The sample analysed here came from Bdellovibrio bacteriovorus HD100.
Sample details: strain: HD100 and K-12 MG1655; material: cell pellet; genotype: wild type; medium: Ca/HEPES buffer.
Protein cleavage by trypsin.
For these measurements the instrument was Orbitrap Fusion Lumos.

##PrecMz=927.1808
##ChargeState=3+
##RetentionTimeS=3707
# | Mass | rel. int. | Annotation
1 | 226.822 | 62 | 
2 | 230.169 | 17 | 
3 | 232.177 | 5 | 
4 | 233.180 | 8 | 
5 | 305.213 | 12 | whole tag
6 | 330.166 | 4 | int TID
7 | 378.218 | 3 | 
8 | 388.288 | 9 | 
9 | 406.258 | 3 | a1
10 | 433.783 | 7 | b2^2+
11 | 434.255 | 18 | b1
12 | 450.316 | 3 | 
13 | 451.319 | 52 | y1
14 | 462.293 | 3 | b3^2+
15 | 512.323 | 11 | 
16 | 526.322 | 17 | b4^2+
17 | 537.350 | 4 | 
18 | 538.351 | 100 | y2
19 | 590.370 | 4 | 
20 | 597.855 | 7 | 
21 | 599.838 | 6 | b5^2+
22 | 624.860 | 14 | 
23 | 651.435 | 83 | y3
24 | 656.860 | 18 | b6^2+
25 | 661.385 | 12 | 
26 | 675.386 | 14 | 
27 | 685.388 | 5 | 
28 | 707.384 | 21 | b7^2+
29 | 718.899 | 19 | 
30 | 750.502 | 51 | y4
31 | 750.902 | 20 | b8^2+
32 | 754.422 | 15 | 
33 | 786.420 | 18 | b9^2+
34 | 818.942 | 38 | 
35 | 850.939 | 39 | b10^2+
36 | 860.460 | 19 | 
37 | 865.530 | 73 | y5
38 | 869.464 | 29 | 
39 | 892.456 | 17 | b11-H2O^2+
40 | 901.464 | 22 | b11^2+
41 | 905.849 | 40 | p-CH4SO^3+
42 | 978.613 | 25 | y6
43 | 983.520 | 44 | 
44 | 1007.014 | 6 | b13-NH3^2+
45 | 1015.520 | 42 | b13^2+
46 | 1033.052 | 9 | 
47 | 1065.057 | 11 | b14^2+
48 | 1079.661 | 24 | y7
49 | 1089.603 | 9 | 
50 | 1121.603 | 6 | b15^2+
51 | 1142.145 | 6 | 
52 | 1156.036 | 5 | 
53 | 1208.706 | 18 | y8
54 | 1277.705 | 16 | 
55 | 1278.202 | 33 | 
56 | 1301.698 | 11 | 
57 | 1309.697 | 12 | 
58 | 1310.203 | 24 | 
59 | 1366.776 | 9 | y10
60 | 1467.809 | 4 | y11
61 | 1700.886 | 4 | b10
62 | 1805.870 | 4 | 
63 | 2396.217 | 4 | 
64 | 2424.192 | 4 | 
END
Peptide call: [TMTpro]-EK[TMTpro]GQM[Oxidation]NTSAETIDVLSK[TMTpro]
P(correct): 99%
Close rivals: n/a
Modifications: a TMTpro tag on the N-terminus, a TMTpro tag on K2, oxidation on M5 and a TMTpro tag on K17
Intensity explained: 62%
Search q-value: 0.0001
Neutral mass: 2778.521 Da
Stretches of unproven order: none